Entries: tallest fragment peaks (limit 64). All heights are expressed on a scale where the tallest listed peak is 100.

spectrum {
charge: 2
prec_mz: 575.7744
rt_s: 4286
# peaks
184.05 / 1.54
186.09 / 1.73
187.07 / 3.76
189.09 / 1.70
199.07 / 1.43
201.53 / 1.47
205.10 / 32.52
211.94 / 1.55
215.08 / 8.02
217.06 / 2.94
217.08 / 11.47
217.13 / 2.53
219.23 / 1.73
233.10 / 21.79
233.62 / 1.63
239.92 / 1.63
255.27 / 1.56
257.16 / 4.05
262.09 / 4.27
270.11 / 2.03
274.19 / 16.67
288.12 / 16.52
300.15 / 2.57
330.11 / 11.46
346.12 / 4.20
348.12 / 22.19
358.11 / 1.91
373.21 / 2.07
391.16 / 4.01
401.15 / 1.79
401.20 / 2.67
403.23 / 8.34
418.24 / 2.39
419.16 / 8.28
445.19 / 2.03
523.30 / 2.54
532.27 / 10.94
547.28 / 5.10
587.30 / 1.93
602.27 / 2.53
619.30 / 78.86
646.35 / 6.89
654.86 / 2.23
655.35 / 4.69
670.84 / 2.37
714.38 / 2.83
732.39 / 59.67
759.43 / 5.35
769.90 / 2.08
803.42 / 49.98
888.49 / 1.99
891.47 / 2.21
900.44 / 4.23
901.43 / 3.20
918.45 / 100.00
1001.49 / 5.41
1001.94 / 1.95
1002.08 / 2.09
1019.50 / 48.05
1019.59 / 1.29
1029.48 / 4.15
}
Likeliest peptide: MTDALSEEVR (99%)
Share of listed intensity explained: 88% | From protein: 3-oxoacyl-[acyl-carrier-protein] reductase (fabG, Q8KAP0) | Position in protein: 190-199 | Protein's organism: Chlorobaculum tepidum | Observed mass: 1149.534 Da | Residues the ladder does not order: V9-R10
Assignments:
m/z 274.19: y2
m/z 403.23: y3
m/z 532.27: y4
m/z 619.30: y5
m/z 732.39: y6
m/z 803.42: y7
m/z 918.45: y8
m/z 1019.50: y9
m/z 233.10: b2
m/z 348.12: b3
m/z 419.16: b4
m/z 257.16: y2-17
m/z 602.27: y5-17
m/z 714.38: y6-18
m/z 900.44: y8-18
m/z 901.43: y8-17
m/z 1001.49: y9-18
m/z 215.08: b2-18
m/z 330.11: b3-18
m/z 401.15: b4-18
m/z 205.10: a2
m/z 391.16: a4
m/z 187.07: internal DA
m/z 189.09: internal TD-28
m/z 199.07: internal TD-18
m/z 217.08: internal TD
m/z 270.11: internal TDA-18
m/z 288.12: internal TDA
m/z 300.15: internal DAL
m/z 346.12: internal SEE
m/z 401.20: internal TDAL
m/z 445.19: internal SEEV
Probable co-eluting peptide: M(ox)NELVEAATR/2 at m/z 575.28, with b2 262.09, y4 418.24, y5 547.28, y6 646.35, y7 759.43

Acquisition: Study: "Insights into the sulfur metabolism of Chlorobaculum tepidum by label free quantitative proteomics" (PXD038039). Species sampled: Chlorobaculum tepidum TLS. Label-free proteomics of the green sulfur bacterium Chlorobaculum tepidum at different metabolic states: sulfur production (10 h), start (20 h) and end (40 h) of sulfur consumption after incubation. Whole cell lysates and purified extracellular sulfur globules were analysed. The sample: material: whole cell lysate; time: 40 hours post incubation. Proteolysis: trypsin. The fragmentation method was HCD.